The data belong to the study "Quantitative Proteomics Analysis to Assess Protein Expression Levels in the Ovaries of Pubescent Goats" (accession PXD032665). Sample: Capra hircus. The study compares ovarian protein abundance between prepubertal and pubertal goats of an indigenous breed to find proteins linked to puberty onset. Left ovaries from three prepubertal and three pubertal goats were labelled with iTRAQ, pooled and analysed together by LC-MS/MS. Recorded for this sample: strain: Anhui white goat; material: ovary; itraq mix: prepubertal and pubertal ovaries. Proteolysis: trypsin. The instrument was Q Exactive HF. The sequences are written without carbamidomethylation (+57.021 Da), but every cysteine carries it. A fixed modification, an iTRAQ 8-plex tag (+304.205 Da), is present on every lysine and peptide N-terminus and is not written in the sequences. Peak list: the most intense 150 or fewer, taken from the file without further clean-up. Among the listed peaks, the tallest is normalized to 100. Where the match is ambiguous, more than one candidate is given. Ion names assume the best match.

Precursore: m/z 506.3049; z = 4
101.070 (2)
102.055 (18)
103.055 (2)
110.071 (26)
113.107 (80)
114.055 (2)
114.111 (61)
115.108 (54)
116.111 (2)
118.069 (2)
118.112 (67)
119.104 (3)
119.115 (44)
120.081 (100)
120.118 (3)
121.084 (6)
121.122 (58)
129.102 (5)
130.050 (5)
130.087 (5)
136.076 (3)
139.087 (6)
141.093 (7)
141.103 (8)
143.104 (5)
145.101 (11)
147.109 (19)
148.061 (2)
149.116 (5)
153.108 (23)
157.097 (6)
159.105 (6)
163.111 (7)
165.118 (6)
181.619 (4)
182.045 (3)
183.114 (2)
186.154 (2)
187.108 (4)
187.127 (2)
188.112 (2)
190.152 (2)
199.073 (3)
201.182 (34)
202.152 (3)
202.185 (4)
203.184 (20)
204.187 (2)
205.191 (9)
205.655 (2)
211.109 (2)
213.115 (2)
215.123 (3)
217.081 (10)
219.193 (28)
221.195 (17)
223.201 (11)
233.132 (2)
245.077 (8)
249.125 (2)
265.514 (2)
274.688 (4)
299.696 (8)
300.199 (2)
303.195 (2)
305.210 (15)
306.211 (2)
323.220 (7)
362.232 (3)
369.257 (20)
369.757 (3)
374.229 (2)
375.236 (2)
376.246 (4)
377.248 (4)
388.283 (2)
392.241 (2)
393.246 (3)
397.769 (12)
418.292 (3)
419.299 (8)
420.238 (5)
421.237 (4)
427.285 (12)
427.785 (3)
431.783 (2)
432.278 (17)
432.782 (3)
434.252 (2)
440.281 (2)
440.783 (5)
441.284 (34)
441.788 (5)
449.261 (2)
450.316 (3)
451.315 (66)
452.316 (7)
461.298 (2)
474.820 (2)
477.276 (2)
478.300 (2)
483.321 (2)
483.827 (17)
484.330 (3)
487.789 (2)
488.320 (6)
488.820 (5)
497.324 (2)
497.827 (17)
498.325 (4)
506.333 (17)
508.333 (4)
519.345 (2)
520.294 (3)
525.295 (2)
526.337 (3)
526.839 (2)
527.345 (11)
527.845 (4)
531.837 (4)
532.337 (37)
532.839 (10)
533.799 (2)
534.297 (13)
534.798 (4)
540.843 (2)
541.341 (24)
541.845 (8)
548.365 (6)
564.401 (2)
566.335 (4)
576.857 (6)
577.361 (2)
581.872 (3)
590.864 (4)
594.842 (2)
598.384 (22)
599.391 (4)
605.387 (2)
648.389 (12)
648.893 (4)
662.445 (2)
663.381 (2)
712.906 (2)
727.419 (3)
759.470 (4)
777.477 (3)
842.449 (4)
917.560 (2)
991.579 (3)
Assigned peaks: 102.055 immonium E, 113.107 reporter ion, 114.111 reporter ion, 115.108 reporter ion, 116.111 reporter ion, 118.112 reporter ion, 119.104 reporter ion, 119.115 reporter ion, 120.118 reporter ion, 121.122 reporter ion, 299.696 y2^2, 300.199 y2^2+i, 305.210 cleaved tag, 306.211 cleaved tag+i, 369.257 b1^2, 369.757 b1^2+i, 397.769 b2^2, 432.278 b3-18^2, 432.782 b3-18^2+i, 441.284 b3^2, 441.788 b3^2+i, 451.315 y1, 452.316 y1+i, 497.827 b4^2, 498.325 b4^2+i, 532.337 b5-18^2, 532.839 b5-18^2+i, 541.341 b5^2, 541.845 b5^2+i, 581.872 b6-18^2, 598.384 y2, 599.391 y2+i, 648.389 b7^2, 648.893 b7^2+i, 712.906 b8^2, 727.419 y3, 842.449 y4
Peptide matches:
1. KGSLSVN[Deamidated]EFK: 0.99
Modifications: deamidation on N7
Formula: C70[13C]21H152N21[15N]3O26
Precursor error: -1.0 ppm
Explained intensity: 51%
Cleavages seen: 9 of 9
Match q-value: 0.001
Organism: Capra hircus
Order taken from the database: none